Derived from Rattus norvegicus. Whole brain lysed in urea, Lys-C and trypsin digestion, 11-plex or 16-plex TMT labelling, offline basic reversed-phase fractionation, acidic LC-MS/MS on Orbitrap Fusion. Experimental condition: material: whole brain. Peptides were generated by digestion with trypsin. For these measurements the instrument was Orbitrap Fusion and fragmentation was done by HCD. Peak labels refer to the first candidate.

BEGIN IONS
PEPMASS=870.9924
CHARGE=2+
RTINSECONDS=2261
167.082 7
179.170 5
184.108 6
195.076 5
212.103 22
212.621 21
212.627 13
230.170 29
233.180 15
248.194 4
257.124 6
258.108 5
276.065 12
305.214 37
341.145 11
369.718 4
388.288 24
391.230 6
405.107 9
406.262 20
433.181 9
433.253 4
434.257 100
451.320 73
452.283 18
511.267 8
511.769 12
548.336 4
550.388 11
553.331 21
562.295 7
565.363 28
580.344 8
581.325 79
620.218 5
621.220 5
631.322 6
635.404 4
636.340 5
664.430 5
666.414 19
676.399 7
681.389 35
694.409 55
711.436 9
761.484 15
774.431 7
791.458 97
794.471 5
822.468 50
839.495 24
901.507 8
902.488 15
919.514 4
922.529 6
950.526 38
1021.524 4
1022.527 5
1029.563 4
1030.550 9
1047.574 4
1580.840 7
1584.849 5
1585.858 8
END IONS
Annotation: 257.12 -> int. QQ, 305.21 -> intact tag, 341.15 -> int. PEN, 406.26 -> a1, 434.26 -> b1, 451.32 -> y1, 548.34 -> y2-NH3, 553.33 -> a2, 565.36 -> y2, 581.33 -> b2, 666.41 -> a3, 676.40 -> b3-H2O, 694.41 -> b3, 774.43 -> y4-NH3, 791.46 -> y4, 794.47 -> a4, 822.47 -> b4, 901.51 -> y5-H2O, 902.49 -> y5-NH3, 919.51 -> y5, 922.53 -> a5, 950.53 -> b5, 1029.56 -> b6-H2O, 1030.55 -> b6-NH3, 1047.57 -> b6
Top hit: [+304.2071]-EFIQQPENK[+304.2071]
How sure: firm
PTMs: a TMTpro tag on the N-terminus and a TMTpro tag on K9 | Chemical formula: C66[13C]14H127N15[15N]4O23 | Error: -0.0 ppm | Matched intensity: 64% | Bonds covered: 8 of 8 | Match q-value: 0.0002 | Source protein: Serine/threonine-protein kinase SMG1 (Smg1, A0A8I6GK52) | Neutral mass: 1739.970 Da | Residues the ladder does not order: none